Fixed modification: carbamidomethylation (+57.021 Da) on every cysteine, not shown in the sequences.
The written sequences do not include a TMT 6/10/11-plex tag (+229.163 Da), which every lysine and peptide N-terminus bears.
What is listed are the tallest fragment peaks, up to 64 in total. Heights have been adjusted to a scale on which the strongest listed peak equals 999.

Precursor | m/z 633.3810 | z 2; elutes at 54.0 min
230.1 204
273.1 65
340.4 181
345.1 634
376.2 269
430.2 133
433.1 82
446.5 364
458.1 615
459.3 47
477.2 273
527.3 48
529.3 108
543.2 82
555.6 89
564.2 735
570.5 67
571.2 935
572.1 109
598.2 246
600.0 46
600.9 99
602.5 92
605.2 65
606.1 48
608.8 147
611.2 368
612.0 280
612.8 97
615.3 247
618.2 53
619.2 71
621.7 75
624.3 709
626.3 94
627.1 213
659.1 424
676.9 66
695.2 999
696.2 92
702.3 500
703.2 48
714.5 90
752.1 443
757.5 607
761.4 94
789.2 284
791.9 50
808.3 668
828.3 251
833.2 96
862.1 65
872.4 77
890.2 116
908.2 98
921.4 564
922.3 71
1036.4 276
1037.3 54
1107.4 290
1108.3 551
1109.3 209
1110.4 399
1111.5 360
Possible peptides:
  DLLMSTK | confident
PTMs: only the fixed ones
Theoretical neutral mass: 1264.7467 Da
Error: +0.6 ppm
Bonds covered: 6 of 6
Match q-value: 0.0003
From protein: Neurobeachin (Nbea, Q9EPN1)
Interpreted peaks: 345.1 [b1], 376.2 [y1], 430.2 [a2], 458.1 [b2], 477.2 [y2], 543.2 [a3], 564.2 [y3], 571.2 [b3], 572.1 [b3 13C], 624.3 [prec-18(2+)], 695.2 [y4], 696.2 [y4 13C], 702.3 [b4], 703.2 [b4 13C], 789.2 [b5], 808.3 [y5], 872.4 [b6-18], 890.2 [b6], 921.4 [y6], 922.3 [y6 13C]

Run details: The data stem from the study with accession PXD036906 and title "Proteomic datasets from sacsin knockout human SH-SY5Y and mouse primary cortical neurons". The biological source of the sample is Mus musculus. Enzyme used for proteolysis: trypsin. Fragmentation type: CID. MS2 resolution: low (0.5 m/z tolerance).